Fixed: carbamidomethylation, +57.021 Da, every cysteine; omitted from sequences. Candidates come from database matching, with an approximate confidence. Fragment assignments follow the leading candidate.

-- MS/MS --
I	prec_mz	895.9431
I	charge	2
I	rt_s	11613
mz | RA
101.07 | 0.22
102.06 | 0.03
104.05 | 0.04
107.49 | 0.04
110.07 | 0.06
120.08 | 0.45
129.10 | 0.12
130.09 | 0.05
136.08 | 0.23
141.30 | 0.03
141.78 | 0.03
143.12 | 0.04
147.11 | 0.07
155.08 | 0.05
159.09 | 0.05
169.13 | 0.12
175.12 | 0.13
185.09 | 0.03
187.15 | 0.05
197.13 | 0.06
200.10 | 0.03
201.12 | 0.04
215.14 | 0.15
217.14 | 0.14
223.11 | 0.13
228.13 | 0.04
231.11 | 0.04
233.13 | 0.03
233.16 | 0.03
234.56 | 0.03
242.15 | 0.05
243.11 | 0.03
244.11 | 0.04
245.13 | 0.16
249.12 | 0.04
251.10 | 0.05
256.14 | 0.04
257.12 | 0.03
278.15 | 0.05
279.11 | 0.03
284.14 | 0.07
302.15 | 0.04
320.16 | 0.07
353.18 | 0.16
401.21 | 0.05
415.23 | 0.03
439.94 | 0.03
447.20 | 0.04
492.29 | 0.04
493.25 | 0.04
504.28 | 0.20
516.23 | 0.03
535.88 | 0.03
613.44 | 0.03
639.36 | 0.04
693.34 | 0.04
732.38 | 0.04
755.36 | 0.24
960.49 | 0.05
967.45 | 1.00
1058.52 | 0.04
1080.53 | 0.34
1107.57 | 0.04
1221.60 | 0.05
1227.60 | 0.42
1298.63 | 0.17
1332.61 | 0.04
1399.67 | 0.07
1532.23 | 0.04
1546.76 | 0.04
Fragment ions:
y1+	175.12
y7+	755.36
y9+	967.45
y10+	1080.53
y11+	1227.60
y12+	1298.63
y13+	1399.67
y14+	1546.76
b2+	245.13
b4+	493.25
b6-H2O+	693.34
a2+	217.14
FT internal	249.12
MF internal	279.11
FTA-H2O internal	302.15
FTA internal	320.16
M immonium	104.05
F immonium	120.08
Assignment: LMFTAFLPDSTGSFTR (prob. 0.99)
Modified residues: none
Formula: C82H123N19O24S
Precursor error: +0.4 ppm
Cleavages seen: 8 of 15
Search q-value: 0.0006
Protein match: Nuclear factor NF-kappa-B p105 subunit (NFKB1, P19838)
Protein positions: 214-229
Neutral mass: 1789.872 Da

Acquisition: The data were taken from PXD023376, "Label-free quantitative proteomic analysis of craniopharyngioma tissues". The sample was prepared from Homo sapiens. Sample conditions: material: tumor tissue; clinical group: papillary craniopharyngioma. Enzyme used for proteolysis: trypsin. Run on Q Exactive Plus, fragmented with HCD.